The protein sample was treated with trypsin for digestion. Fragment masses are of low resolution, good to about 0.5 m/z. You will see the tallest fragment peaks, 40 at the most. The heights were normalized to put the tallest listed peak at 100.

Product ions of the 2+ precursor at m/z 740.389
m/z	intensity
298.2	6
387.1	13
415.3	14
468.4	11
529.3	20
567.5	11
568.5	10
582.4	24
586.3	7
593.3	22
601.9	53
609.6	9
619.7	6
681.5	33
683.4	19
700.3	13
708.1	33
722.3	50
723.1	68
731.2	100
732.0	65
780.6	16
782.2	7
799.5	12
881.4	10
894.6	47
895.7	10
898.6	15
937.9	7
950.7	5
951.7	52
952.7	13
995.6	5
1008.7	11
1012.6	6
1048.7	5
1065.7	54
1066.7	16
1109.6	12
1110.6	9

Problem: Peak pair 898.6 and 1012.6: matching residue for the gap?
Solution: The spacing of 114.0 matches asparagine (N), whose residue mass is 114.0.

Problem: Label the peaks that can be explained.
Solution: prec-H2O 2+ (731.2) | y10 (1065.7) | y11 2+ (601.9) | y9 (951.7) | y8 (894.6) | y6 (681.5) | y5 (582.4) | b5 (529.3) | y12 2+ or b7-NH3 (683.4) | y7 (780.6) | y10 isotope (1066.7) | b9 (898.6) | b4 (415.3) | y9 isotope (952.7) | b7 (700.3) | b8 (799.5) | y4 (468.4) | y8 isotope (895.7) | b9-NH3 (881.4) | b6 (586.3) | b10 (1012.6) | y2 (298.2) | b10-NH3 (995.6) | y10-NH3 (1048.7)

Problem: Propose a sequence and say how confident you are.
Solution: {"GGYHNGNVVNGILR[+10.0083]": "99%"}

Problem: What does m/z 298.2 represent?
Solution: At m/z 298.2 the ion is y2, which denotes the last 2 residues (LR), charge 1+.

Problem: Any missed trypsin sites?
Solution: Zero.